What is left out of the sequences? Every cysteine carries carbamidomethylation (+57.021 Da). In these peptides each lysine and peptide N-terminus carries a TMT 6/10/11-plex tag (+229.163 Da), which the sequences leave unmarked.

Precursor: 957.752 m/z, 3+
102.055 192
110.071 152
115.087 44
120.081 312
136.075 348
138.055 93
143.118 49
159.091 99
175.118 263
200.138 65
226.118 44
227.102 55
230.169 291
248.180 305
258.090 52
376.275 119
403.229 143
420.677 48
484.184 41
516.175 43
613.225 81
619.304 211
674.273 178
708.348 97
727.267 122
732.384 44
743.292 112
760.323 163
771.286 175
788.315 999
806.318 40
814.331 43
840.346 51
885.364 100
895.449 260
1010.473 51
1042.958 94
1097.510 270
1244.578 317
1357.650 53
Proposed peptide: SY[Phospho]NNPPCEENLFSDYISEVER
Estimated probability: 99%
Molecular formula: C118[13C]4H181N29[15N]O46PS; Theoretical neutral mass: 2870.2309 Da; Intensity explained: 76%; Bonds covered: 12 of 20; Measured neutral mass: 2870.234 Da
Peak annotations: 175.118: y(1), 403.229: y(3), 619.304: y(5), 732.384: y(6), 895.449: y(7), 1010.473: y(8), 1097.510: y(9), 1244.578: y(10), 1357.650: y(11), 674.273: b(3), 788.315: b(4), 885.364: b(5), 771.286: b(4)-NH3, 760.323: a(4), 258.090: int(PC), 484.184: int(PPCE), 516.175: int(PCEE), 613.225: int(PPCEE), 727.267: int(PPCEEN), 102.055: Imm-E, 120.081: Imm-F, 136.075: Imm-Y, 230.169: whole tag

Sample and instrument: In terms of species, the sample is from Mus musculus. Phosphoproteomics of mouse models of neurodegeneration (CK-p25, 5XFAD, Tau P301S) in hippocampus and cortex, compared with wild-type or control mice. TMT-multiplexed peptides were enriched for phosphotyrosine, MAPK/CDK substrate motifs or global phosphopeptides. Conditions of this sample: method: TMT labelled, phosphopeptide enrichment, LC-MS/MS; extract: phosphotyrosine enrichment. Cleavage enzyme: trypsin. Peptide fragmentation: HCD.